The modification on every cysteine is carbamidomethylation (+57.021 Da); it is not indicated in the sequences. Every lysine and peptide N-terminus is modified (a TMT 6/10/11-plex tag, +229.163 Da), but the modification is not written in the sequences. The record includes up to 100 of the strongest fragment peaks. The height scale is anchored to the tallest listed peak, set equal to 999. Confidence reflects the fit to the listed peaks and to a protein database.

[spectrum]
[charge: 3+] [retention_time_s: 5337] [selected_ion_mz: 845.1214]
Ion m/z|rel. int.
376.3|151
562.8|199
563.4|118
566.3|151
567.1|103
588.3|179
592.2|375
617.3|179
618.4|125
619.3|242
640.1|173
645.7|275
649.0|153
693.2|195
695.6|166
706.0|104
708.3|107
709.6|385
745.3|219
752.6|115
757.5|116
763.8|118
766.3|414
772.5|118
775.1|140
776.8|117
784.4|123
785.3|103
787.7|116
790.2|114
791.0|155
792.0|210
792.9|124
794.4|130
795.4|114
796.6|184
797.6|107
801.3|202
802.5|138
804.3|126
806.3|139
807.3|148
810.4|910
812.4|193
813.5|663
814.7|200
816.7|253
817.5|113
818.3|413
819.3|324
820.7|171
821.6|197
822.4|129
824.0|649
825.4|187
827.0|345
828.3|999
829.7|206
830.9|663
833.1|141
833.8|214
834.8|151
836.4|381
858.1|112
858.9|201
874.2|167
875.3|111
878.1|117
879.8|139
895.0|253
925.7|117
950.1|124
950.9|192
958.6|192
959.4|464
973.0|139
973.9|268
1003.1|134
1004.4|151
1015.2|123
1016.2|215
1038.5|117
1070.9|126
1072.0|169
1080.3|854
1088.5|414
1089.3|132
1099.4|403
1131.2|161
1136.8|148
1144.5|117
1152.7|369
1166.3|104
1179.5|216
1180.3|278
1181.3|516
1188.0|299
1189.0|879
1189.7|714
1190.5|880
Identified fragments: 617.3 y5; 1088.5 y16^2+; 818.3 b5; 709.6 b8^2+; 766.3 b9^2+; 830.9 b10^2+; 959.4 b12^2+; 1080.3 b14^2+; 1136.8 b15^2+; 1180.3 b16^2+; 588.3 b3 or b6^2+
Putative IDs:
1) QTETEKNQLEQELELSR (99%)
Mods: only the fixed ones; Calculated mass: 2532.3437 Da; Error: -0.5 ppm; Bonds covered: 9 of 16; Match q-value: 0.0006; Protein: Centrosomal protein of 128 kDa (CEP128, Q6ZU80); Protein positions: 276-292; Observed mass: 2532.342 Da; Residues whose order the peaks leave open: T2-E5, K6-Q8, Q11-E12, L13-E14

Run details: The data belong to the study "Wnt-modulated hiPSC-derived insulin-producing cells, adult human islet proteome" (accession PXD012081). Taxon: Homo sapiens. Cells and islets lysed, FASP digestion, TMT 11-plex labelling, offline basic pH reversed-phase fractionation into 12 fractions; nanoLC (Accucore C18, 2.5 h gradient) on Orbitrap Fusion with multi-notch SPS-MS3 quantification. Proteins were digested with trypsin. Which instrument and fragmentation? Orbitrap Fusion and CID. Fragment m/z values are accurate only to about 0.5.